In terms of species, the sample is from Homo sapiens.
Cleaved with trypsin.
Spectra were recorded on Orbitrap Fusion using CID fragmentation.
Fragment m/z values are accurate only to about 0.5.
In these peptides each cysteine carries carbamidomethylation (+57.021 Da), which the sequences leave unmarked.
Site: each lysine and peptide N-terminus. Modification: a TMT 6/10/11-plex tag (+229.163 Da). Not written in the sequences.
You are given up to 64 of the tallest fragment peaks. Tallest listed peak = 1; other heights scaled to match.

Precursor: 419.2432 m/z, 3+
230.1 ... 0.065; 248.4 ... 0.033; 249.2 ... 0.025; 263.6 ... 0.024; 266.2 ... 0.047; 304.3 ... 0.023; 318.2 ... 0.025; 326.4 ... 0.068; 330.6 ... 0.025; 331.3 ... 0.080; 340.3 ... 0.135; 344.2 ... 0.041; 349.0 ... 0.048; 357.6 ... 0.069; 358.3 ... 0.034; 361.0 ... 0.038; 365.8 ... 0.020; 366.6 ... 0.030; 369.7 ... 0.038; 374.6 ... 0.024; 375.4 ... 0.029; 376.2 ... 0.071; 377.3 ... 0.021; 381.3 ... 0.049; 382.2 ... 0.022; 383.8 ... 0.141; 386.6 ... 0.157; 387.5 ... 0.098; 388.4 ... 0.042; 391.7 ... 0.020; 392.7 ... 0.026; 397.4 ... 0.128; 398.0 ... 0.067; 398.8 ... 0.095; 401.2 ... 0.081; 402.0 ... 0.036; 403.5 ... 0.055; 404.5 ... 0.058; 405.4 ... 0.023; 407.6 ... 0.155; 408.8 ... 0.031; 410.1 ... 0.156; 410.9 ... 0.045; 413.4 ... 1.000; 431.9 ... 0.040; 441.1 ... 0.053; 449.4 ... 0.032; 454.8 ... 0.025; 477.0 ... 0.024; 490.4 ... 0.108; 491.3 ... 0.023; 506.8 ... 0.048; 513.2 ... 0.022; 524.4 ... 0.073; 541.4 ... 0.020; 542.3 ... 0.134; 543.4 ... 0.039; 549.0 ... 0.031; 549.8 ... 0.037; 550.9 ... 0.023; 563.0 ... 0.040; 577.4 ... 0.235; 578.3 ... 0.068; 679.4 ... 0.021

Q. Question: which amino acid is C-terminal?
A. Lysine, symbol K.

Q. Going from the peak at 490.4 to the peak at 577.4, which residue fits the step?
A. Measured gap 87.0 versus residue mass 87.0: a match to serine (S).

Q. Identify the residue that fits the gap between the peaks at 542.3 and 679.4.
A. Subtraction gives 137.1, which matches the residue mass of histidine (H) (137.1).

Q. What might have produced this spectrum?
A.
1. NPTHSNK (firm, 99%)

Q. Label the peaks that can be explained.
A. 376.2 [y1] | 490.4 [y2] | 577.4 [y3] | 344.2 [b1] | 542.3 [b3] | 679.4 [b4] | 340.3 [b4²⁺] | 383.8 [b5²⁺] | 331.3 [b4-H2O²⁺] | 377.3 [y1 M+1] | 491.3 [y2 M+1] | 543.4 [b3 M+1] | 578.3 [y3 M+1]

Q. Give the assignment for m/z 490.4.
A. m/z 490.4 is assigned as y2, that is, the last 2 residues (NK), charge 1+.